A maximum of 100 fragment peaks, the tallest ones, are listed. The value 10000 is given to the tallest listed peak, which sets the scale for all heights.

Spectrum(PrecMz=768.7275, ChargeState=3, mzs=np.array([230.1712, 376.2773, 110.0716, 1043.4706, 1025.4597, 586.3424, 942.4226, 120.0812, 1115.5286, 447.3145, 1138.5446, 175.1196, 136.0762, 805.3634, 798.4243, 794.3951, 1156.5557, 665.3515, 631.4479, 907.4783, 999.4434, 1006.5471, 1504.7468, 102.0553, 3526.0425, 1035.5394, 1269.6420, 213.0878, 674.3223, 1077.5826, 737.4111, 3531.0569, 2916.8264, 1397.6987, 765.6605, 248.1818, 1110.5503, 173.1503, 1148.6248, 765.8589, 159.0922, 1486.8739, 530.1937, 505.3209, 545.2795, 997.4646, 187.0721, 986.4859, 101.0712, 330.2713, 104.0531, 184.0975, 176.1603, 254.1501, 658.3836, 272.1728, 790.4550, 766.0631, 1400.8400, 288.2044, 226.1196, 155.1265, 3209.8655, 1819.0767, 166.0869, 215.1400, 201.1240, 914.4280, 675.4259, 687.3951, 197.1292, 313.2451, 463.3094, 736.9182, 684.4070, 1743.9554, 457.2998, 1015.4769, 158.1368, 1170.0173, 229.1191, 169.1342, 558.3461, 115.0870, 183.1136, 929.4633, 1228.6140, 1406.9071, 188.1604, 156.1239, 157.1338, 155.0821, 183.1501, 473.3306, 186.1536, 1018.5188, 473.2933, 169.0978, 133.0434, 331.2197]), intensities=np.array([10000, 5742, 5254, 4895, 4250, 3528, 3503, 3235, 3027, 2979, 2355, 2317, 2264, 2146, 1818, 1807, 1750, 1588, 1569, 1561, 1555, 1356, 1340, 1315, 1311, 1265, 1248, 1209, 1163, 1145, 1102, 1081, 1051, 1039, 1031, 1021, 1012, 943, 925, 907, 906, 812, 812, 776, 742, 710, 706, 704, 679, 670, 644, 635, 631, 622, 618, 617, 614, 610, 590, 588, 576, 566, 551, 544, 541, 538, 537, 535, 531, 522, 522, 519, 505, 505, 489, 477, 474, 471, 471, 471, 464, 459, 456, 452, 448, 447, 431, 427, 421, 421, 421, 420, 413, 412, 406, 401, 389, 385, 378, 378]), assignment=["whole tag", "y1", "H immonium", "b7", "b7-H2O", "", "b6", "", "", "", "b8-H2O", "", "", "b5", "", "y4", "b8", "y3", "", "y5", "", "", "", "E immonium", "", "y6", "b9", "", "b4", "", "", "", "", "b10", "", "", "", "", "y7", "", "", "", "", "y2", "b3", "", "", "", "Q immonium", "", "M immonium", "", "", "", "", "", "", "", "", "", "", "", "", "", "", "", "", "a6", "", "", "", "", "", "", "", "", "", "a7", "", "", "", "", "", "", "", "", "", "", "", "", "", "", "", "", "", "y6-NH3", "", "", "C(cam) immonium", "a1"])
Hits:
1. [+229.1629]-EADEMHTLLQLEC[+57.0215]EK[+229.1629]: confident
PTMs: a TMT 6/10/11-plex tag on the N-terminus, carbamidomethylation on C13 and a TMT 6/10/11-plex tag on K15; Elemental formula: C92[13C]8H164N22[15N]2O33S2; Monoisotopic mass: 2303.1543 Da; Intensity explained: 47%; Cleavages seen: 12 of 14; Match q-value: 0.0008; Protein's organism: Homo sapiens; Measured neutral mass: 2303.161 Da; Order taken from the database: E1-D3

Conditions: The sample was prepared from Homo sapiens. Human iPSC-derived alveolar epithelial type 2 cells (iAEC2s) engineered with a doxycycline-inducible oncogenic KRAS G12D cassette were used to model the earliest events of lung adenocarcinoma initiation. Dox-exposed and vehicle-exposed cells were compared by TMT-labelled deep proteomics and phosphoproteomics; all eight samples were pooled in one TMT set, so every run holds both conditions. Sample details: strain: iPSC line with NKX2-1 GFP and SFTPC tdTomato reporters; material: iPSC-derived alveolar epithelial type 2 cells; genotype: doxycycline-inducible KRAS G12D in AAVS1; extract: whole proteome; tmt mix: doxycycline vs vehicle. Cleaved with trypsin. Data were collected on Q Exactive HF-X. Note that fragments of known charge are reported as if singly charged.